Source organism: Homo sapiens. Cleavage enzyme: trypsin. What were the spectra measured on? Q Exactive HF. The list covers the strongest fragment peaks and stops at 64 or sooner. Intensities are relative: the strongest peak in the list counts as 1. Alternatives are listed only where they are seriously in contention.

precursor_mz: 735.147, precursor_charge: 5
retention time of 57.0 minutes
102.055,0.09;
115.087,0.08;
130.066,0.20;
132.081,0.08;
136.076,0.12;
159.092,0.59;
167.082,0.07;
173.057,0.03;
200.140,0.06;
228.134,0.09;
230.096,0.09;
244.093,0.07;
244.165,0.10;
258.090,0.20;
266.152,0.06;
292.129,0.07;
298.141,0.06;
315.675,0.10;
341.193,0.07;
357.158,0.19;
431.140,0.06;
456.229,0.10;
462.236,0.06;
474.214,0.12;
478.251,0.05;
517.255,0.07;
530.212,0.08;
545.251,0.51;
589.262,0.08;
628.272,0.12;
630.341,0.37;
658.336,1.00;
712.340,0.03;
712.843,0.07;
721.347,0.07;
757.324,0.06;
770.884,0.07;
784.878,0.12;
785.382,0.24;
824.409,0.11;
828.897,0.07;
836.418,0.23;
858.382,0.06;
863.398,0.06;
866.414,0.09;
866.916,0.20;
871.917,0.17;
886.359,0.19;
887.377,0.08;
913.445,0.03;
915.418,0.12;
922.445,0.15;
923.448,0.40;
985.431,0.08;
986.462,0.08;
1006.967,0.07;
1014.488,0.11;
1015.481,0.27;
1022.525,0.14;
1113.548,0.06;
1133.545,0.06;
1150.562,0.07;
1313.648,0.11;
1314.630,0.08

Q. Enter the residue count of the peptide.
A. Length: 32 residues.

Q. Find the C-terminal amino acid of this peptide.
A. K (lysine).

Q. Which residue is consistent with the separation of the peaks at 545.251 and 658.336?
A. For a gap of 113.085, the match is leucine or isoleucine (L/I), with residue mass 113.084.

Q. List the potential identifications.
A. GRMEAIPC[+57.0215]VVGDEEVWTSDVQYQVSPFNHGHK (0.99)

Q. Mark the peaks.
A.
102.055	imm E
136.076	imm Y
159.092	imm W
173.057	internal-GD
200.140	internal-VQ-CO
228.134	internal-VQ
230.096	internal-PC[+57.0215]-CO
258.090	internal-PC[+57.0215]
292.129	internal-QY
341.193	y3
357.158	internal-PC[+57.0215]V
431.140	internal-GDEE
456.229	internal-PC[+57.0215]VV
462.236	y8²⁺
474.214	b4
478.251	y4
517.255	a5
545.251	b5
628.272	internal-PC[+57.0215]VVGD
630.341	a6
658.336	b6
712.340	y12-H2O²⁺
712.843	y12-NH3²⁺
721.347	y12²⁺
770.884	y13²⁺
836.418	y7
863.398	y15-NH3²⁺
871.917	y15²⁺
913.445	y16-H2O²⁺
915.418	b8
922.445	y16²⁺
923.448	y8
1006.967	y17-NH3²⁺
1014.488	b9
1015.481	y17²⁺
1022.525	y9
1113.548	b10
1133.545	y10-NH3
1150.562	y10
1313.648	y11

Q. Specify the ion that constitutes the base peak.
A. Ion: b6. m/z: 658.336. Corresponds to the first 6 residues (GRMEAI), charge 1+.